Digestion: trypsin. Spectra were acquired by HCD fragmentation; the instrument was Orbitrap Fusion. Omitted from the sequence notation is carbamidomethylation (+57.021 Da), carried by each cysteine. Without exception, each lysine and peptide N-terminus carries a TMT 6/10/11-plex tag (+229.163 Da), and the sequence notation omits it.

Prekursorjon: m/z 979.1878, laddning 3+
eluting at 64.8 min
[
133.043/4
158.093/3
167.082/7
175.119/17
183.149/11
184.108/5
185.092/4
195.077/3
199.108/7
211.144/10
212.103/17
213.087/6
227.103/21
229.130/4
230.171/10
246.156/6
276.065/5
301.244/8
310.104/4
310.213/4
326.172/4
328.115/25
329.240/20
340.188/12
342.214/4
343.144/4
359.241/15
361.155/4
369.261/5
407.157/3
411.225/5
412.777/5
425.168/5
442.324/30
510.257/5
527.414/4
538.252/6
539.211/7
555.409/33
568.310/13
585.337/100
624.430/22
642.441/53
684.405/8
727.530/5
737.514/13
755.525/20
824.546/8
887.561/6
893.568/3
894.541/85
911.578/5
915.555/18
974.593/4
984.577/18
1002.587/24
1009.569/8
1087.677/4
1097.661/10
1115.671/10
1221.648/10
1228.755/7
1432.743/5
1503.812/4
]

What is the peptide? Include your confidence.
1) VLLSICSLLCDPNPDDPLVPEIAR | 99%

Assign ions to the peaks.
{"133.043": "imm(C(cam))", "158.093": "y1-NH3", "175.119": "y1", "183.149": "int. PL-CO", "184.108": "int. PN-CO", "185.092": "int. DP-CO", "199.108": "int. PE-CO", "211.144": "int. PL", "212.103": "int. PN", "213.087": "int. DP", "227.103": "int. PE", "229.130": "y2-NH3", "230.171": "cleaved tag", "246.156": "y2", "276.065": "int. CD", "301.244": "a1", "310.213": "int. PLV", "326.172": "int. DPL", "328.115": "int. PDD", "329.240": "b1", "340.188": "int. PEI", "342.214": "y3-NH3", "343.144": "int. SIC-H2O", "359.241": "y3", "361.155": "int. SIC", "411.225": "int. PEIA", "425.168": "int. PDDP", "442.324": "b2", "527.414": "a3", "538.252": "int. PDDPL", "539.211": "int. PNPDD", "555.409": "b3", "568.310": "y5-NH3", "585.337": "y5", "624.430": "b4-H2O", "642.441": "b4", "684.405": "y6", "727.530": "a5", "737.514": "b5-H2O", "755.525": "b5", "887.561": "a6", "894.541": "y8", "915.555": "b6", "974.593": "a7", "984.577": "b7-H2O", "1002.587": "b7", "1009.569": "y9", "1087.677": "a8", "1097.661": "b8-H2O", "1115.671": "b8", "1221.648": "y11", "1228.755": "b9", "1432.743": "y13", "1503.812": "b11"}

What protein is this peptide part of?
Ubiquitin-conjugating enzyme E2 D2 (Ube2d2, P62839), residues 102 to 125; number of other genes with the same peptide: 2.

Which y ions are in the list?
y1, y2, y3, y5, y6, y8, y9, y11 and y13.